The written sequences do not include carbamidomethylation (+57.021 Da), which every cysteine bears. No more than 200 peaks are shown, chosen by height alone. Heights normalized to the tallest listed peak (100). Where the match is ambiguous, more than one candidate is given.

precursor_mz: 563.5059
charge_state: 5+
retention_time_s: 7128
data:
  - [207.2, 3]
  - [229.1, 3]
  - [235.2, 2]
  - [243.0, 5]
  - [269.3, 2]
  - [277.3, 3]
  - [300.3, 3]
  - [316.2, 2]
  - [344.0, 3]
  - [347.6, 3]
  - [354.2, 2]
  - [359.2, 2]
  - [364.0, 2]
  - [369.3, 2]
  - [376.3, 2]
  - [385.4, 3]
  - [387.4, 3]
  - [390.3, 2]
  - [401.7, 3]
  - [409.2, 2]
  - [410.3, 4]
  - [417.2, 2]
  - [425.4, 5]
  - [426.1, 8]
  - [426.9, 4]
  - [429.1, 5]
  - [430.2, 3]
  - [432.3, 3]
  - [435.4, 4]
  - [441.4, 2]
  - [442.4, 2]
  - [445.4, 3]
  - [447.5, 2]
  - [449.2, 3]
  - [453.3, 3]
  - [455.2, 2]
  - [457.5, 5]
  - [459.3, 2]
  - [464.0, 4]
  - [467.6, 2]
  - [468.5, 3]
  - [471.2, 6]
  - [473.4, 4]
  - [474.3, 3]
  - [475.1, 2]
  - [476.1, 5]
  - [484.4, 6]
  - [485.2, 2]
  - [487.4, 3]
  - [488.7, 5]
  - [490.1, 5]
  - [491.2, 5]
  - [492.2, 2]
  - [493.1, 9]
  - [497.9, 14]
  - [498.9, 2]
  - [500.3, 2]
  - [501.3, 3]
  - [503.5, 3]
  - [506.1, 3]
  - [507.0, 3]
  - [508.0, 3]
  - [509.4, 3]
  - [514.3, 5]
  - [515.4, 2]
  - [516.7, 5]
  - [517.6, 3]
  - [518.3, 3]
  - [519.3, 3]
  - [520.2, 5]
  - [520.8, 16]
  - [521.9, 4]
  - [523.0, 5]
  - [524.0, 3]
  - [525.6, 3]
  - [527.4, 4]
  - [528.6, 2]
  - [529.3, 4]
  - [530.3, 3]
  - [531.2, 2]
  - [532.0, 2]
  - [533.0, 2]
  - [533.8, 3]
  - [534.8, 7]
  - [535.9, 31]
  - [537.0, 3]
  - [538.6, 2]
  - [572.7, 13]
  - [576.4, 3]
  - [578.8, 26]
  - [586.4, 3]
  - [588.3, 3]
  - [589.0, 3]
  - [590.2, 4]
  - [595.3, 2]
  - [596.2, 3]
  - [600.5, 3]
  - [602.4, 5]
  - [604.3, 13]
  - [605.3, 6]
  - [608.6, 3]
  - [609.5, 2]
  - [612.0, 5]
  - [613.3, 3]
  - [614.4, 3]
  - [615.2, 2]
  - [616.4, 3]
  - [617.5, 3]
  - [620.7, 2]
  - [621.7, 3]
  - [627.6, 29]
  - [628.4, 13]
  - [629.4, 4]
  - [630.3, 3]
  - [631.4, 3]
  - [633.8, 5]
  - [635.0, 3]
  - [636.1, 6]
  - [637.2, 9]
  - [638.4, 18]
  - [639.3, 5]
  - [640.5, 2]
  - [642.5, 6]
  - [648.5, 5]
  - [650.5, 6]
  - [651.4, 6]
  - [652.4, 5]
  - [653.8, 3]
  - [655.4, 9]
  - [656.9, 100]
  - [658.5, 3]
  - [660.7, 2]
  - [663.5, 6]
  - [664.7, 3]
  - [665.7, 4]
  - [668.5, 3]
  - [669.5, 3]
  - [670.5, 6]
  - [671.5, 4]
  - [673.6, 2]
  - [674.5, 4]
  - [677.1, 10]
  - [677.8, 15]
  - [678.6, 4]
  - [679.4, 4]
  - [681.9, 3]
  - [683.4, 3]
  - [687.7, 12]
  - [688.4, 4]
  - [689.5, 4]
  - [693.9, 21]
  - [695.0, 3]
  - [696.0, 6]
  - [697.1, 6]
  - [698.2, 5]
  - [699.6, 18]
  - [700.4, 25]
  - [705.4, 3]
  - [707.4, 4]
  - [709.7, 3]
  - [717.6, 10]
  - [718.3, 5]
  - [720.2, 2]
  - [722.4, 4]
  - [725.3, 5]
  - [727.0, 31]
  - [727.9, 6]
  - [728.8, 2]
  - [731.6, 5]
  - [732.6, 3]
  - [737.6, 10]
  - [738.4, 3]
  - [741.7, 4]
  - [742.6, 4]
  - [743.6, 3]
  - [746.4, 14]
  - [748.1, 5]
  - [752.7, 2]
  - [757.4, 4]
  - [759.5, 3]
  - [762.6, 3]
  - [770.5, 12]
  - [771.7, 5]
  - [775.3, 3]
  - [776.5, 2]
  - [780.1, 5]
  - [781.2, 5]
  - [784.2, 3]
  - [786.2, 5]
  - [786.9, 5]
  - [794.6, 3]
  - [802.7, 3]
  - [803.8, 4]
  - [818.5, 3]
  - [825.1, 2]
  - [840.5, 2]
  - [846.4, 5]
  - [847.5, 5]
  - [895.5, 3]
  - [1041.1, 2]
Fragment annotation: y9 2+ at 520.8, y14 3+ at 535.9, y15 3+ at 578.8, b5 at 604.3, b5 isotope at 605.3, y5 at 637.2, y11 2+ at 638.4, y17 3+ at 656.9, b6 at 717.6, y19 3+ or y13-H2O 2+ at 737.6, y13 2+ at 746.4, b7 at 846.4
Top candidate: LDDLFLESFEITDVK[Label:13C(6)15N(2)]PLK[Label:13C(6)15N(2)]GDHLSR[Label:13C(6)15N(4)] (confidence 99%)
Mods: a heavy SILAC label on K15, a heavy SILAC label on K18 and a heavy SILAC label on R24; Precursor mass error: +2.6 ppm; Bonds covered: 9 of 23; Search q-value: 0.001; Protein's organism: Homo sapiens; Observed mass: 2812.493 Da; Residues whose order the peaks leave open: L1-F5, S8-F9, T12-D13, V14-K15, P16-G19, D20-R24

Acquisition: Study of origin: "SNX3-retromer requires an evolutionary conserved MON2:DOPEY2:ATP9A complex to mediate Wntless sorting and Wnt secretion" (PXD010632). The analysed material came from Homo sapiens. Conditions of this sample: strain: RPE-1; material: cell lysate; extract: GFP nanotrap immunoprecipitation; silac channels: GFP (light), GFP-SNX3 (medium), GFP-SNX12 (heavy). For digestion, trypsin was used. Run on LTQ Orbitrap Velos, fragmented with CID. Fragment masses are of low resolution, good to about 0.5 m/z.